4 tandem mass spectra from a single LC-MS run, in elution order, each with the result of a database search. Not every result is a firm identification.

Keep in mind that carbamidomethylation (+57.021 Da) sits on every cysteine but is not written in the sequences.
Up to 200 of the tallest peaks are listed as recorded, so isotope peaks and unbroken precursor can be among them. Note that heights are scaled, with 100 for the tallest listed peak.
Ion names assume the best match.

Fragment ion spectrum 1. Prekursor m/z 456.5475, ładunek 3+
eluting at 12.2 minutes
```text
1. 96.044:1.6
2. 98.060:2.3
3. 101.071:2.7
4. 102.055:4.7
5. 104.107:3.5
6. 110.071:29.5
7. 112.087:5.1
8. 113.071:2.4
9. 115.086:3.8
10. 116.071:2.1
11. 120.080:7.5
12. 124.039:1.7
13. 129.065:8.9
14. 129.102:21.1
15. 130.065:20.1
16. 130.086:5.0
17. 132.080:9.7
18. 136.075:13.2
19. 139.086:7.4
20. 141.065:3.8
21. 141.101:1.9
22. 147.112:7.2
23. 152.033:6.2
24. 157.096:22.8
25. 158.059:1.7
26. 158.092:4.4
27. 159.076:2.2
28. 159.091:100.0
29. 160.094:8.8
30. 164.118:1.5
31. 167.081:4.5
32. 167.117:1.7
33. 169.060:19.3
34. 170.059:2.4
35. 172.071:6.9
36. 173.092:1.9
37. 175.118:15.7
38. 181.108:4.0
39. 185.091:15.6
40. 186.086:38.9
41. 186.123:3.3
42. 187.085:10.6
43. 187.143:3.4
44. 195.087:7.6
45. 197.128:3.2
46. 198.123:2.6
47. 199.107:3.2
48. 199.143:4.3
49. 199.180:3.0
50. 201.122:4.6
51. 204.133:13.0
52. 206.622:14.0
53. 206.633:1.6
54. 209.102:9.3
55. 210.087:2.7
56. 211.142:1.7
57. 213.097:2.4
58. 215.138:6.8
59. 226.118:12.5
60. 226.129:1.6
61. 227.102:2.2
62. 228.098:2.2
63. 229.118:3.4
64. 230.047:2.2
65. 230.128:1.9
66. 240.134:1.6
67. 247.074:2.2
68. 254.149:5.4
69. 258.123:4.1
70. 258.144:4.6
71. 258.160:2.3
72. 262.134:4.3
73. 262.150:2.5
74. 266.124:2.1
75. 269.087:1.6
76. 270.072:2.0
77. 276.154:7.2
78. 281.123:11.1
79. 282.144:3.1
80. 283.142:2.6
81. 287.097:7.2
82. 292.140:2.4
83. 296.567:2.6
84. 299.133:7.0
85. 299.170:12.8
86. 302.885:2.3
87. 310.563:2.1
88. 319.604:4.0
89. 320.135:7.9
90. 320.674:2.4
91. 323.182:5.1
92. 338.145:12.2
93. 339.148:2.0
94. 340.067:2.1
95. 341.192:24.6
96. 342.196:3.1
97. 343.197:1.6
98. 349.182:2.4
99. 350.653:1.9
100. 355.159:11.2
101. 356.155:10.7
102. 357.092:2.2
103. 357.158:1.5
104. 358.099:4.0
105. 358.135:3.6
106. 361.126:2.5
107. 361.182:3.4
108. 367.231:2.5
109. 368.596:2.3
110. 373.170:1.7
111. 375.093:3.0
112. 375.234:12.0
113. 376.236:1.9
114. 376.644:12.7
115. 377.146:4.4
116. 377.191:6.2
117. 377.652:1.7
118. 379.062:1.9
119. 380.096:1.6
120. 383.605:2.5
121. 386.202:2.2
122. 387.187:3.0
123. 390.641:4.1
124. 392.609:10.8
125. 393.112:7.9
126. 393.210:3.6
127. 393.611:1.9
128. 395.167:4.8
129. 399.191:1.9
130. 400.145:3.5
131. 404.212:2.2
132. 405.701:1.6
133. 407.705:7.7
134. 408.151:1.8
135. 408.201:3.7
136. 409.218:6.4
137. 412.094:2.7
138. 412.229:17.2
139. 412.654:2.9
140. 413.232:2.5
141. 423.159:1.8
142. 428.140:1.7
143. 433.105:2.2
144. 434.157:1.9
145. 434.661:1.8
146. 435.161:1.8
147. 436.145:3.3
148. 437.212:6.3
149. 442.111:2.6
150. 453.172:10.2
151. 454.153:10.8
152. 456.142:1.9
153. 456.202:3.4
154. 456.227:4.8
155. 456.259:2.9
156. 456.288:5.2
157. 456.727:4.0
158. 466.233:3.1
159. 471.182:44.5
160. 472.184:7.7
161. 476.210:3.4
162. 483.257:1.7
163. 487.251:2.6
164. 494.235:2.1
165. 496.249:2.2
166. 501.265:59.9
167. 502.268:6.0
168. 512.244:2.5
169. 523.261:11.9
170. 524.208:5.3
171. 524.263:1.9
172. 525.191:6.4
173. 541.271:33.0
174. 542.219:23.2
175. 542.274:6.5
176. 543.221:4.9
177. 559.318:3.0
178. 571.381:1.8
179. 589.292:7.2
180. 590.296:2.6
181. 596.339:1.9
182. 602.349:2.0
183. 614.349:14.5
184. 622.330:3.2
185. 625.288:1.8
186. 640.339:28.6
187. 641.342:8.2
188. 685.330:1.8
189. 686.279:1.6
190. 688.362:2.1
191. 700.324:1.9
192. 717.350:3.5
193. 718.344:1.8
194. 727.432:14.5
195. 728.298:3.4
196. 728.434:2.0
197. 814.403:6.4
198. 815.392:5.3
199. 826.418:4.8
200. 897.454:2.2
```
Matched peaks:
b1	98.060
imm. E	102.055
imm. H	110.071
y1-H2O	129.102
y1-NH3	130.086
y1	147.112
a2	157.096
imm. W	159.091
imm. W M+1	160.094
b2-H2O	167.081
internal NG	172.071
internal AH-CO	181.108
b2	185.091
y2-H2O	186.123
internal HG	195.087
internal VE-CO	201.122
y2	204.133
internal AH	209.102
internal VE	229.118
internal AW-CO	230.128
internal AW	258.123
y5-H2O²⁺	262.134
internal AHG	266.124
b3-H2O	281.123
internal NGD	287.097
b3	299.133
y6²⁺	320.674
y3-H2O	323.182
b4-H2O	338.145
b4-H2O M+1	339.148
y3	341.192
y3 M+1	342.196
y3 M+2	343.197
b4	356.155
b4 M+1	357.158
internal NGDA	358.135
internal EAHG	395.167
y4	412.229
y4 M+1	413.232
internal VEAH	437.212
b5-H2O	453.172
b5-NH3	454.153
b5	471.182
b5 M+1	472.184
y5-H2O	523.261
b6-H2O	524.208
y5-H2O M+1	524.263
b6-NH3	525.191
y5	541.271
b6	542.219
y5 M+1	542.274
b6 M+1	543.221
y6-H2O	622.330
y6	640.339
y6 M+1	641.342
b7	728.298
y7	826.418
y8	897.454
Top candidate: [Delta:H(2)C(2)]-ASNGDAWVEAHGK
Estimated probability: 90%
Next best: n/a

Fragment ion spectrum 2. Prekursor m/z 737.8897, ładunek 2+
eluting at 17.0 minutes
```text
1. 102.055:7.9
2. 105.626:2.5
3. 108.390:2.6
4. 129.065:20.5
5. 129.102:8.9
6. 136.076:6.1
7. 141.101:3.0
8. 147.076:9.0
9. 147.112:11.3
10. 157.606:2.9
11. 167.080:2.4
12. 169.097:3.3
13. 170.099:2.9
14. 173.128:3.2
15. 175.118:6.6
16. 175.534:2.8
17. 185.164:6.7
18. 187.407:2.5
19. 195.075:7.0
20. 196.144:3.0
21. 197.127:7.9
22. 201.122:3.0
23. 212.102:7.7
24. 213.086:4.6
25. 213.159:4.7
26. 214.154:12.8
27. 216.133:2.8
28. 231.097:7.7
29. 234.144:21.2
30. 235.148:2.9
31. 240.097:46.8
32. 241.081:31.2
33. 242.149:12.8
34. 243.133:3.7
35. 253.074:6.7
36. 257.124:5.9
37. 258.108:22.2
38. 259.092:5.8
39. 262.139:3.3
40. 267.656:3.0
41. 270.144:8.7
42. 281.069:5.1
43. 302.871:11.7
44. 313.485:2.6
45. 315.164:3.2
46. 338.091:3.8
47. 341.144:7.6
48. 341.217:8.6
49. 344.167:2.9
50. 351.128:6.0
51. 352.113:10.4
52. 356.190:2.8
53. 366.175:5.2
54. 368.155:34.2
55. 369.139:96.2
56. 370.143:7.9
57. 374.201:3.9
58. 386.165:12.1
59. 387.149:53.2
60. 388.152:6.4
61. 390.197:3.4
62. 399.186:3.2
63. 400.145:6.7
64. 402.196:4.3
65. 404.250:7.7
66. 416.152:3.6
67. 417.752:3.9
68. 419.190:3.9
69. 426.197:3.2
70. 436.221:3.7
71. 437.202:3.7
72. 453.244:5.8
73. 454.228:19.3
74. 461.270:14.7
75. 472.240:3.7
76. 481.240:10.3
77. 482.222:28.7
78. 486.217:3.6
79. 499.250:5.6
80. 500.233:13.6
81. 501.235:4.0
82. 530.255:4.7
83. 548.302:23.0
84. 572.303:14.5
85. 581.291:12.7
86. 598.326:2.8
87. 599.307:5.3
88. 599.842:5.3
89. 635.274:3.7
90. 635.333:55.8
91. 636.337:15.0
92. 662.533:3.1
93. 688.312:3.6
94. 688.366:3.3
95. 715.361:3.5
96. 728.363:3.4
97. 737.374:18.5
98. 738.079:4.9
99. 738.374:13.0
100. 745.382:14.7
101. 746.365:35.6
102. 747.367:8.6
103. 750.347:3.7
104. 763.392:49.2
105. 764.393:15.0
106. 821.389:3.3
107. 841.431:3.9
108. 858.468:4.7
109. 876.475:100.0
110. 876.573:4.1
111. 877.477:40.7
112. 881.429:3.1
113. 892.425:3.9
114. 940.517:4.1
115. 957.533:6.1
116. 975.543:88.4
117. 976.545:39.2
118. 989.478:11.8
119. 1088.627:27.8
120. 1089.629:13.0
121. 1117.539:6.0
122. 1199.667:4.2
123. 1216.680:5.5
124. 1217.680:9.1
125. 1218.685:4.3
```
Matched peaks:
a1	102.055
y1-H2O	129.102
y1	147.112
internal LS-CO	173.128
internal IV-CO	185.164
internal LS	201.122
internal IV	213.159
internal IQ-CO	214.154
y2-H2O	216.133
y2	234.144
y2 M+1	235.148
b2-H2O	240.097
b2-NH3	241.081
internal IQ	242.149
internal Q[Deamidated]I	243.133
b2	258.108
internal SGGL	315.164
internal VIQ	341.217
b3-H2O	369.139
b3-H2O M+1	370.143
b3	387.149
b3 M+1	388.152
y4	404.250
y5	461.270
a4	472.240
b4-H2O	482.222
b4	500.233
b4 M+1	501.235
y6	548.302
b5-H2O	581.291
b5	599.307
y7	635.333
y7 M+1	636.337
y8-H2O	745.382
y8-NH3	746.365
y8-NH3 M+1	747.367
y8	763.392
y8 M+1	764.393
y9-H2O	858.468
y9	876.475
y9 M+1	877.477
y10-H2O	957.533
y10	975.543
y10 M+1	976.545
y11	1088.627
y11 M+1	1089.629
y12-H2O	1199.667
Top candidate: EQQ[Deamidated]IVIQSSGGLSK
Estimated probability: 95%
Next best: n/a

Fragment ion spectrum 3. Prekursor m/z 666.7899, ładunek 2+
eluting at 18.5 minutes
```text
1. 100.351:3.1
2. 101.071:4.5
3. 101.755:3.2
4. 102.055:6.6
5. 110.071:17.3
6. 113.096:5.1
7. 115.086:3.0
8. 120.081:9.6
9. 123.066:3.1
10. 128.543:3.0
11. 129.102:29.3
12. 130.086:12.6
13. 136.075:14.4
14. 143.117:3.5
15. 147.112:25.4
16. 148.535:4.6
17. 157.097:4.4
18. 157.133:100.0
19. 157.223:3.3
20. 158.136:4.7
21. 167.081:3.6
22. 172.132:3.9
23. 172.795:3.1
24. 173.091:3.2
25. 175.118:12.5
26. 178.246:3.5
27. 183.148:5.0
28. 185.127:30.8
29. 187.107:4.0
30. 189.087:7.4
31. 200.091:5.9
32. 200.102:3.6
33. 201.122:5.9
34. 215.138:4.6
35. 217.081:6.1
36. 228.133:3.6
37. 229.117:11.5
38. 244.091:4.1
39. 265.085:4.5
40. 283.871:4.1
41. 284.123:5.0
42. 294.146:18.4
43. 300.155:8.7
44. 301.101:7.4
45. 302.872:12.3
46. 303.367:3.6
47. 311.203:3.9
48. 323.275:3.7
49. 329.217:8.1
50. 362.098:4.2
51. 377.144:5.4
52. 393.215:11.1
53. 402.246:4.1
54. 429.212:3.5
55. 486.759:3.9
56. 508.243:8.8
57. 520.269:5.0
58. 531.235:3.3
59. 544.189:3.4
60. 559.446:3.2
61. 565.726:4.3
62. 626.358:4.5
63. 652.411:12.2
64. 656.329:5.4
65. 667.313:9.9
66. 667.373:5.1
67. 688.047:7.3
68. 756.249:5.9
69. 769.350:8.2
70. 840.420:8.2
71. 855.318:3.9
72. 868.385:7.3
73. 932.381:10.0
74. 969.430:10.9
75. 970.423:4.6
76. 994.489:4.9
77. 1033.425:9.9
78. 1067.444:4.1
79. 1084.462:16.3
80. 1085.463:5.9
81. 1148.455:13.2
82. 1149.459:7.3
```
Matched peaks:
imm. F	120.081
y1-H2O	129.102
y1-NH3	130.086
y1	147.112
a2	157.133
a2 M+1	158.136
b2	185.127
internal DT-CO	189.087
internal LD-CO	201.122
internal DT	217.081
internal LD	229.117
internal TM[Dioxidation]	265.085
y2	294.146
b3	300.155
y3-CH4SO	329.217
internal NFD	377.144
y3	393.215
y4	508.243
y9-H2O²⁺	565.726
y6	769.350
y7-CH4SO	868.385
y7	932.381
y8-CH4SO	969.430
y8	1033.425
y9-CH4SO	1084.462
y9-CH4SO M+1	1085.463
y9	1148.455
y9 M+1	1149.459
Top candidate: ALDTM[Dioxidation]NFDVM[Oxidation]K
Estimated probability: 90%
Next best: n/a

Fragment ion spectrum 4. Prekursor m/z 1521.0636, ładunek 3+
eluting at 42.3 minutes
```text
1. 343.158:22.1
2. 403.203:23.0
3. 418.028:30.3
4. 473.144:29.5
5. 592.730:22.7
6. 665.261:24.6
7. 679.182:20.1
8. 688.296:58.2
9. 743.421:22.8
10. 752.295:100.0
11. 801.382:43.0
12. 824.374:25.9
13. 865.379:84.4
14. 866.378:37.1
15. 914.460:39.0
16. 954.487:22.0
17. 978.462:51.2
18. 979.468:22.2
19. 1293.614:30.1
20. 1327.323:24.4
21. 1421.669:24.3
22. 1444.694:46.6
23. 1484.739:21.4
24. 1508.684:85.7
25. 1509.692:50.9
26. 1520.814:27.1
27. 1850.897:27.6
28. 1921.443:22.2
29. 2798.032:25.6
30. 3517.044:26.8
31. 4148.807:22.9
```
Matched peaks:
b18²⁺	914.460
y21²⁺	1293.614
y32²⁺	1850.897
Top candidate: EAFQEALAAAGDKLVVVDFSATWCGPCKM[Oxidation]IKPFFHSLCDK isolated at M+1
Estimated probability: 40%
Next best: LFSQLSYLTVHHRTHSGVKPYECSECGKTFYQNSALCR, 15%
More than one peptide fits the precursor and some of the fragments.

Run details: Sample from Mus musculus. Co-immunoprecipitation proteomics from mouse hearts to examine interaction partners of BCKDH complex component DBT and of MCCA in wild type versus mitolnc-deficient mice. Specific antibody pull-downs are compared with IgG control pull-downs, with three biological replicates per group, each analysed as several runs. Sample conditions: genotype: wild type; treatment: anti-DBT antibody pull-down. The protease used was trypsin. The measurements used Q Exactive as the mass spectrometer and HCD for fragmentation.